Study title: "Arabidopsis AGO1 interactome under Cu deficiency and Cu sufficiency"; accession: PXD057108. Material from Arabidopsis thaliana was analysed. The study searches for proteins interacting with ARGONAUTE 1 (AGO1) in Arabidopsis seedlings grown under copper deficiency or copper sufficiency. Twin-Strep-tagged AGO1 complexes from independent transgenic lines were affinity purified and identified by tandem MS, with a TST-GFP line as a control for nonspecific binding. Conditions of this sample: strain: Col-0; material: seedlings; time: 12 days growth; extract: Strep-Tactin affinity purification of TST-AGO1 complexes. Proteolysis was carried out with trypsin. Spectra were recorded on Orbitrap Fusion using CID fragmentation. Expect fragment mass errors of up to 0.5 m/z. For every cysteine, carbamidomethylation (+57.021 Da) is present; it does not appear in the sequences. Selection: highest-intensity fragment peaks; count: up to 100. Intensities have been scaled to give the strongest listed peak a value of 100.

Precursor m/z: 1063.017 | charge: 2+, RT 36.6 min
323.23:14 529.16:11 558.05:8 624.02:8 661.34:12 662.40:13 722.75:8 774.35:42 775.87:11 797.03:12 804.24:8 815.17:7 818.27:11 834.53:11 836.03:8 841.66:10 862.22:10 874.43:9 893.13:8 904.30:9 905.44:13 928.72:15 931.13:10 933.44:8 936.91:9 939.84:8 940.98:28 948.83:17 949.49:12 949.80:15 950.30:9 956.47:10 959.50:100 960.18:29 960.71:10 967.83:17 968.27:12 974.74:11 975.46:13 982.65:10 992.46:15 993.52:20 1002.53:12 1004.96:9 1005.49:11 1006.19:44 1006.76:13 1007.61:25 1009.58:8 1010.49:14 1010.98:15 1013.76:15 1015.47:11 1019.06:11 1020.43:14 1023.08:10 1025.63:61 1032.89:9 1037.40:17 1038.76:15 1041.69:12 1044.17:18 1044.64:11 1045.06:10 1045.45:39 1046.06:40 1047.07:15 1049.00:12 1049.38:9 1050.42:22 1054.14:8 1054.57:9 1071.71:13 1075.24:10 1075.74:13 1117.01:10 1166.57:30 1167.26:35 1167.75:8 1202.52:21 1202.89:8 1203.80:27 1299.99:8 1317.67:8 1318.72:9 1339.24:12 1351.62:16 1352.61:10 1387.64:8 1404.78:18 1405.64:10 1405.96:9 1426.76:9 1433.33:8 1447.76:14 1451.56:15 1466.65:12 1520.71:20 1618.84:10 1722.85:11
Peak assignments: 959.50: y9; 774.35: y7; 1166.57: b10; 1202.52: y11; 1404.78: y13; 1351.62: b12; 1013.76: y18(2+); 1447.76: b13-17; 905.44: b8-18; 661.34: y6; 1352.61: b12 13C; 1618.84: y15; 1405.64: y13 13C; 874.43: y16(2+); 1317.67: y12; 1387.64: y13-17; 1054.14: prec-18(2+)
Putative peptide: VFMEVDSDKDGKITGEQAR, 0.99
PTMs: none
Calculated mass: 2124.0157 Da
Explained intensity: 23%
Bond coverage: 9 of 18
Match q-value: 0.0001
Precursor neutral mass: 2124.019 Da